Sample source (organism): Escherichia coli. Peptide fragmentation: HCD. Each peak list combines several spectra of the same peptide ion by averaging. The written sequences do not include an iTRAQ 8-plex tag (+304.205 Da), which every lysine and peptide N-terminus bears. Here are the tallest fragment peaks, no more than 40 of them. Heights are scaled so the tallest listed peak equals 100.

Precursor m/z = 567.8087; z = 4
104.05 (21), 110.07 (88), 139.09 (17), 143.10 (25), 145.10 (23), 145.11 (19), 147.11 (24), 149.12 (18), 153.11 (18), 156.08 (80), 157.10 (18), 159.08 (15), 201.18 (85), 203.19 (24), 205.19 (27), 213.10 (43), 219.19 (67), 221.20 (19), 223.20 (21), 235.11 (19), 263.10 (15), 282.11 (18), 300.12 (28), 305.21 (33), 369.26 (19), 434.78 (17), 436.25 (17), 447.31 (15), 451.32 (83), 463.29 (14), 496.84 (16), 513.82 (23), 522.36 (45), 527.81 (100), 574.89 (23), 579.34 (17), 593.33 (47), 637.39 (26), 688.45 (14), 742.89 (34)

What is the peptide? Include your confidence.
1) MKGEMPSDFDAK 99%

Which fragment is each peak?
104.05 is immonium M, 282.11 is internal-PSD-H2O, 300.12 is internal-PSD, 305.21 is whole tag, 434.78 is b2^2+, 436.25 is b1, 451.32 is y1, 463.29 is b3^2+, 522.36 is y2, 527.81 is b4^2+, 593.33 is b5^2+, 637.39 is y3, 742.89 is b8^2+

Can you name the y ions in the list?
y1, y2 and y3.

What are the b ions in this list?
b1, b2, b3, b4, b5 and b8.